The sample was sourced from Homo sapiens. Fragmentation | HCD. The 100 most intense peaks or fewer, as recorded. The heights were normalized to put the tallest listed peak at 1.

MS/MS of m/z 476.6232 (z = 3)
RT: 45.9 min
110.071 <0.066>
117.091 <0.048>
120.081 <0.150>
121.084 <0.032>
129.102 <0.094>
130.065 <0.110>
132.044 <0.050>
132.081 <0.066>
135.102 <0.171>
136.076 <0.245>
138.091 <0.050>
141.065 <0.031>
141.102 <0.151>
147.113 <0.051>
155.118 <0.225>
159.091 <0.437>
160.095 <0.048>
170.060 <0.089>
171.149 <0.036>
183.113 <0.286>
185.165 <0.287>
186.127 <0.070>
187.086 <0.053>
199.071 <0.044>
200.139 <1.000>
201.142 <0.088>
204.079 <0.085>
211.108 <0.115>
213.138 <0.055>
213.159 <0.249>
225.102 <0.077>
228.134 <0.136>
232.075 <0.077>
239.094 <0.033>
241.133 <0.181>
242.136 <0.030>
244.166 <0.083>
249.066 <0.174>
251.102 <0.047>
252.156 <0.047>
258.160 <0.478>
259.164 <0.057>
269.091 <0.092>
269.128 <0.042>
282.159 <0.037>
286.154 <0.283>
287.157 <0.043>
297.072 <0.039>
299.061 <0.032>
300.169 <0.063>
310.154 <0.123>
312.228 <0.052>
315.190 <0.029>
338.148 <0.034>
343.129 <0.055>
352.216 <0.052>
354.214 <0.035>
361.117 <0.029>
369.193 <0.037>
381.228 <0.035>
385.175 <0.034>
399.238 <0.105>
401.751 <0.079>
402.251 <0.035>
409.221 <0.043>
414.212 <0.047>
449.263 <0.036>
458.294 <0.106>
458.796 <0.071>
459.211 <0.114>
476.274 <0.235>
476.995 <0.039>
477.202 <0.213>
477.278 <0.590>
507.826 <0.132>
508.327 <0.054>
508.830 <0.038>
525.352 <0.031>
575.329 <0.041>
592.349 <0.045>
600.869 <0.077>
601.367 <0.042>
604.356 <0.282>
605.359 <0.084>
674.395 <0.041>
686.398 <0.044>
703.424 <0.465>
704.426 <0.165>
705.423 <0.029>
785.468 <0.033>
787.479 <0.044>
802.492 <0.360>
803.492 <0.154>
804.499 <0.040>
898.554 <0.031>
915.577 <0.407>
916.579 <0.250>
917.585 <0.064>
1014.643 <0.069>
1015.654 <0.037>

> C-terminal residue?
Lysine, i.e. K.

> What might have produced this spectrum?
NLWVLVVGRFPK 99%

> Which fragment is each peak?
m/z 120.081: imm. F
m/z 121.084: imm. F isotope
m/z 129.102: y1-H2O
m/z 147.113: y1
m/z 159.091: imm. W
m/z 160.095: imm. W isotope
m/z 185.165: internal VL-CO
m/z 200.139: a2
m/z 201.142: a2 isotope
m/z 211.108: b2-NH3
m/z 213.159: internal VL
m/z 228.134: b2
m/z 244.166: y2
m/z 258.160: internal WV-CO
m/z 259.164: internal WV-CO isotope
m/z 286.154: internal WV
m/z 287.157: internal WV isotope
m/z 300.169: internal LW
m/z 312.228: internal VLV
m/z 352.216: y6 2+
m/z 399.238: internal LWV
m/z 401.751: y7 2+
m/z 402.251: y7 2+ isotope
m/z 414.212: b3
m/z 458.294: y8 2+
m/z 458.796: y8 2+ isotope
m/z 507.826: y9 2+
m/z 508.327: y9 2+ isotope
m/z 508.830: y9 2+ 2nd isotope
m/z 592.349: y10-NH3 2+
m/z 600.869: y10 2+
m/z 601.367: y10 2+ isotope
m/z 604.356: y5
m/z 605.359: y5 isotope
m/z 686.398: y6-NH3
m/z 703.424: y6
m/z 704.426: y6 isotope
m/z 785.468: y7-NH3
m/z 802.492: y7
m/z 803.492: y7 isotope
m/z 804.499: y7 2nd isotope
m/z 898.554: y8-NH3
m/z 915.577: y8
m/z 916.579: y8 isotope
m/z 917.585: y8 2nd isotope
m/z 1014.643: y9
m/z 1015.654: y9 isotope

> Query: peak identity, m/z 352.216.
mz=352.216; ion=y6 2+; description=the last 6 residues (VGRFPK), charge 2+